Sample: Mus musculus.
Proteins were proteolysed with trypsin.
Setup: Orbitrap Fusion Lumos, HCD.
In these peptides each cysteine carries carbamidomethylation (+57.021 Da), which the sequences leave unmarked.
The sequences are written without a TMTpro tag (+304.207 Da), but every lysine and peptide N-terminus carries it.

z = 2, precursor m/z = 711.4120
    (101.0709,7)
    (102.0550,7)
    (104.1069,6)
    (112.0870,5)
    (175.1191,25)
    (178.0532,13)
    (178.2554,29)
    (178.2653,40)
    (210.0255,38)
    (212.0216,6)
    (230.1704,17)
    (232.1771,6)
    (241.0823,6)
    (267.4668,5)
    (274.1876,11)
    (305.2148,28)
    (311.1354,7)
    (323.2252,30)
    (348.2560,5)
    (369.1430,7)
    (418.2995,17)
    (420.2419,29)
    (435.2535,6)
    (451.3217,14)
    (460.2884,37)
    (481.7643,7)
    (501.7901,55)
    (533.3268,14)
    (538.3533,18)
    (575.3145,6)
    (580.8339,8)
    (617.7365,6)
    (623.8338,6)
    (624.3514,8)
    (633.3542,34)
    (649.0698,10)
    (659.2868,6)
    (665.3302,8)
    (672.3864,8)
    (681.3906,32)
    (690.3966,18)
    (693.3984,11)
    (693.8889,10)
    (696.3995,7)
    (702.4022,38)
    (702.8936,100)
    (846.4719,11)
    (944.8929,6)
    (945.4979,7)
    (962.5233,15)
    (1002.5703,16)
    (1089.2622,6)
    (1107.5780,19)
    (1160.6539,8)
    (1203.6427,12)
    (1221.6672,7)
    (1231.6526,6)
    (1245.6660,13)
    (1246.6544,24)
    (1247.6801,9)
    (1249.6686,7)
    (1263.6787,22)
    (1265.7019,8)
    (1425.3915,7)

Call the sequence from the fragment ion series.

Given a precursor m/z of 711.4120 and a charge of 2+, the neutral mass equals 1420.809 Da.

y series (read from the C-terminus; start 19.018, water plus a proton):
y1 175.1191: +156.1013 = R
y ion 460.2884: +285.1693 = a stretch of undetermined residues
y ion 575.3145: +115.0261 = D
y ion 1002.5703: +427.2558 = a stretch of undetermined residues
Gap between the last y ion and the whole peptide (MH+): 419.25 = D with the terminal +304.21

With a proton (1.007) as the starting point, the b ladder from the N-terminus reads:
b1 420.2419: +419.2346 = D with the terminal +304.21
b2 533.3268: +113.0849 = L/I
b ion 962.5233: +429.1965 = a stretch of undetermined residues
b ion 1160.6539: +198.1306 = perhaps V + V
The last b ion falls 243.15 short of MH+ minus water, which corresponds to perhaps R + S (order unknown)

Across the two ladders, b 533.3268 to the complement of y 575.3145: 314.18 = a stretch of undetermined residues
Across the two ladders, b 1160.6539 to the complement of y 175.1191: 87.05 = S

Partial sequence: DL<314.18>D<198.1306>SR. Leu and Ile weigh the same, so both are written L.

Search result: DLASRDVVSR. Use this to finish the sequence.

314.18 = ASR (calculated 314.170)
198.1306 = VV (calculated 198.137)
The whole peptide comes to 1420.796 Da, against 1420.809 measured.

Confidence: 0.90
Peak identities: 702.8936 precursor-NH3 2+ | 501.7901 y9 2+ | 702.4022 precursor-H2O 2+ | 460.2884 y4 | 420.2419 b1 | 305.2148 tag ion | 175.1191 y1 | 1002.5703 y9 | 962.5233 b6 | 533.3268 b2 | 580.8339 b8 2+ | 624.3514 b9 2+ | 1160.6539 b8 | 481.7643 b6 2+ | 945.4979 b6-NH3 | 575.3145 y5 | 112.0870 imm R-NH3